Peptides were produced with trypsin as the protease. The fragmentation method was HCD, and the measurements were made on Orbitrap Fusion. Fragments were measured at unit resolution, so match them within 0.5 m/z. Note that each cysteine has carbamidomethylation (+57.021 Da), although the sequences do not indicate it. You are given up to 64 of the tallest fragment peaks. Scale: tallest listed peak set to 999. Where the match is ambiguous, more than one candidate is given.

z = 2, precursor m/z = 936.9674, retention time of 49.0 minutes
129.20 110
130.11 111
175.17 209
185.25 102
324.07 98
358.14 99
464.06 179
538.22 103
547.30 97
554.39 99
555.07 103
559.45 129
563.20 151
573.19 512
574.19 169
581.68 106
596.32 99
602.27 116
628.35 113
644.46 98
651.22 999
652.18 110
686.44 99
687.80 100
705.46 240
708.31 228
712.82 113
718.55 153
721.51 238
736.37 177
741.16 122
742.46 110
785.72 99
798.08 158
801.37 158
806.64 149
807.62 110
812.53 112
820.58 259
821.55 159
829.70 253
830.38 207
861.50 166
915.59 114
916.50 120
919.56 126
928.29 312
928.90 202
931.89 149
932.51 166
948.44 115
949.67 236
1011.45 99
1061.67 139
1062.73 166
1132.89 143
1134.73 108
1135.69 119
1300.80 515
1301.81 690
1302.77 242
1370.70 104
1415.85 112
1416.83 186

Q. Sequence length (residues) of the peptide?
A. 20 residues long.

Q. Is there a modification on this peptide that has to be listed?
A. No reportable modification.

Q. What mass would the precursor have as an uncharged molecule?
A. It comes to 1871.920 Da, via (m/z − 1.00728) × 2.

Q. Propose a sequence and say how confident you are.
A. SGAGGQDPAALKDAAVSAMR
Confidence in the match: confident

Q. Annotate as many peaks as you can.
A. y(1) at 175.17 | y(4) at 464.06 | y(5) at 563.20 | y(7) at 705.46 | y(8) at 820.58 | y(9) at 948.44 | y(10) at 1061.67 | y(11) at 1132.89 | y(13) at 1300.80 | y(13)++ at 651.22 | y(14) at 1415.85 | y(17)++ at 829.70 | b(7) at 573.19 | b(9) at 741.16 | b(10) at 812.53 | prec-H2O++ at 928.29 | b(7) M+1 at 574.19 | y(8) M+1 at 821.55

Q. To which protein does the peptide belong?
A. PhnA-like protein (KEC54_21550, A0AAX3WBW5), residues 196 to 215.

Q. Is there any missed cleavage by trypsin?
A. It contains 1, located after K12.